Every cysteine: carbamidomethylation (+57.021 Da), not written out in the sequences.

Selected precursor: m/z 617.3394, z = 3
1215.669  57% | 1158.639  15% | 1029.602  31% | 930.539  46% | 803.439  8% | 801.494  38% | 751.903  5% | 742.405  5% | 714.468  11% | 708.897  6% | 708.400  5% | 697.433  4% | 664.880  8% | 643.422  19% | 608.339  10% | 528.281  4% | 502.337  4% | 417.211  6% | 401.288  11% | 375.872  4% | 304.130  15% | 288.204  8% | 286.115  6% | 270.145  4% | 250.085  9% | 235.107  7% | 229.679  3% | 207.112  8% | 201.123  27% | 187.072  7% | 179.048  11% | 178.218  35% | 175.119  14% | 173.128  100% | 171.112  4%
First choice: SLFSSIGEVESAK[GG]LIR
Chance of being right: 0.99
Modifications: a diglycine remnant of ubiquitin on K13
Molecular formula: C81H136N22O27
Theoretical neutral mass: 1848.9945 Da
Error: +1.0 ppm
Backbone bonds with an ion: 14 of 15
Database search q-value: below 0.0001
Source protein: ELAV-like protein 1 (ELAVL1, Q15717)
Species: Homo sapiens
Observed mass: 1848.996 Da
Assigned peaks:
* 171.112 = int. IG
* 173.128 = a2
* 175.119 = y1
* 187.072 = int. GE
* 201.123 = b2
* 207.112 = int. FS-CO
* 235.107 = int. FS
* 288.204 = y2
* 401.288 = y3
* 417.211 = b4-H2O
* 608.339 = y10(2+)
* 643.422 = y4
* 664.880 = y11(2+)
* 697.433 = y5-NH3
* 708.400 = y12(2+)
* 708.897 = y12(2+)+i
* 714.468 = y5
* 751.903 = y13(2+)
* 801.494 = y6
* 930.539 = y7
* 1029.602 = y8
* 1158.639 = y9
* 1215.669 = y10

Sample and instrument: The sample was sourced from Homo sapiens. The study maps ubiquitylation sites in the ubiquitin ligase mysterin by ubiquitin remnant (K-ε-GG) profiling. HEK293T cells transiently expressed FLAG-tagged wild-type mysterin or its RING finger, RZ finger, ATPase, or combined mutants, or an empty mock control, each in duplicate. The proteins were cleaved with trypsin. Measured on Orbitrap Fusion Lumos (HCD).